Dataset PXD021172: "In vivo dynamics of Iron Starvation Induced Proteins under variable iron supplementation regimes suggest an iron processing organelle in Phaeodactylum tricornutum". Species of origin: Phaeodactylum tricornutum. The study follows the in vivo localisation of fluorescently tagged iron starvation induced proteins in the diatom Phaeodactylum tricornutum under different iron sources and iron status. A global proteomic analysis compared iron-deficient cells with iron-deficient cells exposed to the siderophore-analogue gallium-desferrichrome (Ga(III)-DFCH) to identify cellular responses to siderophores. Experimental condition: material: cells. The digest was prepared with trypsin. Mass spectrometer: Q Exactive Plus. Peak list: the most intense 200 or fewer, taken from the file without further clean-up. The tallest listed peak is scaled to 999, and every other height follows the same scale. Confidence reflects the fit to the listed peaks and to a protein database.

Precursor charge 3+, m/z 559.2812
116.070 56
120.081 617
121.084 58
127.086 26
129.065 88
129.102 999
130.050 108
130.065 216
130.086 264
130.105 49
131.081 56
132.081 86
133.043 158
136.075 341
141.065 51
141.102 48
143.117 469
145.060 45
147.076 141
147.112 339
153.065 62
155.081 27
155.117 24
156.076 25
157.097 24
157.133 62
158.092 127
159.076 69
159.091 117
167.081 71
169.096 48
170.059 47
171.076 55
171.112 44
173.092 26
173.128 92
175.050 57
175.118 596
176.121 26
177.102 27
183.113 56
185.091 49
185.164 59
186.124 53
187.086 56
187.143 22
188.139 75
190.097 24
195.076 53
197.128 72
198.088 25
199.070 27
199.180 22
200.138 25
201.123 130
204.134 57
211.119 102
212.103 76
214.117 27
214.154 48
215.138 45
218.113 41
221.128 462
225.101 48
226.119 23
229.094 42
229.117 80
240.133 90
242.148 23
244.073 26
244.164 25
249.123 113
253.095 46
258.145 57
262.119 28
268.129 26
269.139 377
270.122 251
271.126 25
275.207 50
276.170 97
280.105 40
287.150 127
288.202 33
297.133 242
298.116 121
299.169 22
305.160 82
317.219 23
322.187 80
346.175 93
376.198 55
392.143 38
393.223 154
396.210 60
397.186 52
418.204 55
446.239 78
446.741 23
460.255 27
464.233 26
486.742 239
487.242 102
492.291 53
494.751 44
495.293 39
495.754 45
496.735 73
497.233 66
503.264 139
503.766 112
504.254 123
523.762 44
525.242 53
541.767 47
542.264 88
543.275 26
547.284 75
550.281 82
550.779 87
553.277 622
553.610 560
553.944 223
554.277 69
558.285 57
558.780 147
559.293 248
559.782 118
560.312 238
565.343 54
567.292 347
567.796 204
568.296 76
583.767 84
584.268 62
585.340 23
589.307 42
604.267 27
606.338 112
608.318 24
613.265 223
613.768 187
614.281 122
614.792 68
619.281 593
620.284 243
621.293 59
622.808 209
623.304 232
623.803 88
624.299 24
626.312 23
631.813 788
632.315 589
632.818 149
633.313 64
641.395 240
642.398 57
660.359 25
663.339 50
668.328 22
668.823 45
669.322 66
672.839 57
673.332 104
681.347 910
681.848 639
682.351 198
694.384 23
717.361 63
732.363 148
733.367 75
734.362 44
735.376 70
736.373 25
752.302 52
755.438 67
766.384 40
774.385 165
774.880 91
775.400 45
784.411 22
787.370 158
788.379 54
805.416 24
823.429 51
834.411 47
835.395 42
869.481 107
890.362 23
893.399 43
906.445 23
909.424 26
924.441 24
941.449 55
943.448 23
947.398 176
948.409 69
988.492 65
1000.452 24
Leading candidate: QWVEQNRENVAFR, very strong, 99%
PTMs: none; Calculated mass: 1674.8227 Da; Matched intensity: 46%; Backbone bonds with an ion: 12 of 12; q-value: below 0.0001; From protein: NmrA-like domain-containing protein (PHATRDRAFT_50525, B7GED7); Location: 670-682; Observed mass: 1674.822 Da; Stretches of unproven order: none
Peak assignments:
- 120.081: immonium F
- 121.084: immonium F isotope
- 143.117: internal VA-CO
- 158.092: y1-NH3
- 159.091: immonium W
- 171.112: internal VA
- 175.118: y1
- 176.121: y1 isotope
- 186.124: internal NV-CO
- 201.123: internal VE-CO
- 214.117: internal NV
- 229.117: internal VE
- 287.150: a2
- 297.133: b2-H2O
- 298.116: b2-NH3
- 305.160: y2-NH3
- 322.187: y2
- 376.198: y3-NH3
- 393.223: y3
- 397.186: b3-NH3
- 446.239: y7²⁺
- 446.741: y7²⁺ isotope
- 492.291: y4
- 494.751: y8-NH3²⁺
- 503.264: y8²⁺
- 503.766: y8²⁺ isotope
- 525.242: b4-H2O
- 553.277: parent-H2O³⁺
- 553.610: parent-H2O³⁺ isotope
- 553.944: parent-H2O³⁺ 2nd isotope
- 554.277: parent-H2O³⁺ 3rd isotope
- 567.292: y9²⁺
- 567.796: y9²⁺ isotope
- 568.296: y9²⁺ 2nd isotope
- 583.767: b9-H2O²⁺
- 584.268: b9-H2O²⁺ isotope
- 589.307: y5-NH3
- 606.338: y5
- 622.808: y10-H2O²⁺
- 623.304: y10-NH3²⁺
- 623.803: y10-NH3²⁺ isotope
- 624.299: y10-NH3²⁺ 2nd isotope
- 631.813: y10²⁺
- 632.315: y10²⁺ isotope
- 632.818: y10²⁺ 2nd isotope
- 668.823: b11-H2O²⁺
- 669.322: b11-H2O²⁺ isotope
- 672.839: y11-NH3²⁺
- 681.347: y11²⁺
- 681.848: y11²⁺ isotope
- 682.351: y11²⁺ 2nd isotope
- 717.361: y6-H2O
- 735.376: y6
- 774.385: y12²⁺
- 774.880: y12²⁺ isotope
- 941.449: b7
- 988.492: y8-NH3